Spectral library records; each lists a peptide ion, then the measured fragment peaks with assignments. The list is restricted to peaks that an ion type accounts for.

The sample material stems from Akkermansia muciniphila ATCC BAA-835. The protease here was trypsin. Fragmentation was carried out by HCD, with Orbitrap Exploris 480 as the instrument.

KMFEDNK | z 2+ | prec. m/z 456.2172
101.11 6 a1
104.05 5 imm. M
129.10 100 y1-H2O
130.09 11 y1-NH3
147.11 17 y1
244.13 7 y2-NH3
251.12 4 internal MF-CO
260.14 5 b2
261.16 29 y2
277.12 5 internal FE
279.12 5 internal MF
376.18 10 y3
392.14 5 internal FED
447.71 11 precursor-NH3 2+
505.23 8 y4
651.28 12 b5
652.29 39 y5
766.31 7 y6-NH3
783.33 41 y6
Assignment confidence: 0.99

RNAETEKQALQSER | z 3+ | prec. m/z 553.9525
101.07 21 imm. Q
102.06 11 imm. E
175.12 18 y1
391.19 29 y3
407.21 16 y7-H2O 2+
470.23 38 b8-H2O 2+
471.23 30 b4
479.24 36 b8 2+
480.27 13 y8 2+
514.76 22 b9 2+
519.25 39 y4
547.95 8 precursor-H2O 3+
548.28 51 precursor-NH3 3+
572.28 23 b5
632.33 56 y5
673.33 19 a6
701.32 79 b6
703.37 100 y6
814.40 16 y7-NH3
829.42 48 b7
831.43 62 y7
Assignment confidence: 0.99